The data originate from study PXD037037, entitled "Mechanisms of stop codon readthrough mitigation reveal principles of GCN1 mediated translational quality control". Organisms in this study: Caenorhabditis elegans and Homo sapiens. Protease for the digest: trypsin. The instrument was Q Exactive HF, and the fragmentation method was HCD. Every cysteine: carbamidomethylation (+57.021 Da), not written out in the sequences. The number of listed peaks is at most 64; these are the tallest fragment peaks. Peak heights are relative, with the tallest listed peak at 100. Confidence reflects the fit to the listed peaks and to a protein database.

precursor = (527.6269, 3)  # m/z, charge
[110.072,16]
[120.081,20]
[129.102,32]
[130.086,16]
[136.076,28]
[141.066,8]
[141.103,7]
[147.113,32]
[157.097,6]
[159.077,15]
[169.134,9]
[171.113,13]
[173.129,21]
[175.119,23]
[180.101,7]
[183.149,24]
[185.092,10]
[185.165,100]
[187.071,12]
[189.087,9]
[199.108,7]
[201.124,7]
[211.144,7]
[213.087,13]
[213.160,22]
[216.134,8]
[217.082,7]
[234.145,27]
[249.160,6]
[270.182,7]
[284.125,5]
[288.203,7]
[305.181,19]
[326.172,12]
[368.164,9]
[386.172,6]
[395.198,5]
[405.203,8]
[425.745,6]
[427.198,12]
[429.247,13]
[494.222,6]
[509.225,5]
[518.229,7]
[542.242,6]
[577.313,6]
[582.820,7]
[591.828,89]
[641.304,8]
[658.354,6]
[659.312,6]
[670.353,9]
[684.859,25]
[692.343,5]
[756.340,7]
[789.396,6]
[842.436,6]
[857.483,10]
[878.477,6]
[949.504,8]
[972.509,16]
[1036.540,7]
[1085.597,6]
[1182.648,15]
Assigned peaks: y1+ +K 147.113; y2+ +S 234.145; y3+ +A 305.181; y8+ 857.483; y8++ 429.247; y9+ +D 972.509; y10+ +I 1085.597; y11+ +P 1182.648; y11++ 591.828; y13++ +GE 684.859; b2+ +VI 213.160; b3+ +G 270.182; y1-H2O+ 129.102; y1-NH3+ 130.086; y2-H2O+ 216.134; y4-NH3++ 201.124; y5-H2O++ 249.160; y11-H2O++ 582.820; a2+ 185.165; AS-H2O internal 141.066; AS internal 159.077; IG internal 171.113; PI-CO internal 183.149; GE internal 187.071; PI internal 211.144; GEP internal 284.125; PID internal 326.172
Call: VIGEPIDERGPIASK - 0.99
PTMs: none
Formula: C69H117N19O23
Monoisotopic mass: 1579.8570 Da
Mass error: +1.2 ppm
Explained intensity: 62%
Bonds covered: 9 of 14
Organism: Caenorhabditis elegans
Neutral mass: 1579.859 Da
Termini: one end was not made by the enzyme
Residues whose order the peaks leave open: V1-I2, E8-I12